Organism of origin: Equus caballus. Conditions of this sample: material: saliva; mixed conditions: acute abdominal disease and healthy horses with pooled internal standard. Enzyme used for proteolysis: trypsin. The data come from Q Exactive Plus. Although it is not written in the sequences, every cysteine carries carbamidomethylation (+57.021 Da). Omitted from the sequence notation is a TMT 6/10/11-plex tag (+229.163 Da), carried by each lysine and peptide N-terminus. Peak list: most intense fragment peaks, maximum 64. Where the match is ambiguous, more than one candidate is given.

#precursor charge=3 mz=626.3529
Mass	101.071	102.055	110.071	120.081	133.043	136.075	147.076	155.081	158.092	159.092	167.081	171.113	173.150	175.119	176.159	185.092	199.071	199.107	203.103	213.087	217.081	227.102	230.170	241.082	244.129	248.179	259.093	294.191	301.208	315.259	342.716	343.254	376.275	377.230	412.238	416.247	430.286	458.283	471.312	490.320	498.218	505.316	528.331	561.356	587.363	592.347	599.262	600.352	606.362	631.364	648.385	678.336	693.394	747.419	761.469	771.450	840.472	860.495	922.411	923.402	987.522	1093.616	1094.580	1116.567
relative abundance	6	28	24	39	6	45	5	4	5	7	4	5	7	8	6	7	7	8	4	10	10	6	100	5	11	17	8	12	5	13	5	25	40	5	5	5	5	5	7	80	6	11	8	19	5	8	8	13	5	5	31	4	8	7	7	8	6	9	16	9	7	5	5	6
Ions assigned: 376.275 -> y1 +K, 561.356 -> y3 +AN, 648.385 -> y4 +S, 761.469 -> y5 +L, 343.254 -> b1 +L, 490.320 -> b2 +F, 771.450 -> b5 +PPS, 987.522 -> b7 +SE, 1116.567 -> b8 +E, 631.364 -> y4-NH3, 840.472 -> b6-H2O, 315.259 -> a1, 498.218 -> int(PPSSE), 102.055 -> imm(E), 120.081 -> imm(F), 230.170 -> whole tag
Suggested sequence: LFPPSSEELSANK
Match confidence: 98%
Molecular formula: C79[13C]8H139N17[15N]2O26
Theoretical neutral mass: 1876.0348 Da
Matched intensity: 51%
Measured neutral mass: 1876.037 Da
Termini: one end was not made by the enzyme